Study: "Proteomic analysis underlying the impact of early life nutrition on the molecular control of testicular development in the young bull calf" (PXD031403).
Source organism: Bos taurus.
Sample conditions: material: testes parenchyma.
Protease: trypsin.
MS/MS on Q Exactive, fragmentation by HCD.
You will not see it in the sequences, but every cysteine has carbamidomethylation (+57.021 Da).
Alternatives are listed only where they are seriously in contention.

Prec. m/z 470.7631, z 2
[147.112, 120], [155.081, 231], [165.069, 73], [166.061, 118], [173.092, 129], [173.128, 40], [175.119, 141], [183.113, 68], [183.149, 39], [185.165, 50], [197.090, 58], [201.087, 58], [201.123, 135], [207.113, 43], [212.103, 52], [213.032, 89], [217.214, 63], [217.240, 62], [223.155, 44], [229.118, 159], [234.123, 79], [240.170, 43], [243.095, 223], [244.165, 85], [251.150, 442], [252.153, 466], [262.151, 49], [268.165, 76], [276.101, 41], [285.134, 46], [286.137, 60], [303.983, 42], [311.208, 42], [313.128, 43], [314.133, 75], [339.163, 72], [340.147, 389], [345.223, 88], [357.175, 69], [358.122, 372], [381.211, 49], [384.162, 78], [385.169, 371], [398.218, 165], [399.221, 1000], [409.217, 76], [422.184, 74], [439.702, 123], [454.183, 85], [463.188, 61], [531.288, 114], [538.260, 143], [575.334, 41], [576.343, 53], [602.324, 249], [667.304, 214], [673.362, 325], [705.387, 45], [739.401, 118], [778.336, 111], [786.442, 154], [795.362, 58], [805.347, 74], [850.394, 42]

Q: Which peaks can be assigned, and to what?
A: {"155.081": "b2", "175.119": "y1", "240.170": "a3", "268.165": "b3", "345.223": "y3", "531.288": "y5", "602.324": "y6", "673.362": "y7", "786.442": "y8"}

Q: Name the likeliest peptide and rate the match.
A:
1) GPLAAADVAR | almost certain, 99%

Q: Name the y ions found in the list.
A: y1, y3, y5, y6, y7 and y8.

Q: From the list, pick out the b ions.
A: b2 and b3.

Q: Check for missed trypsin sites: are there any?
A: Zero missed sites.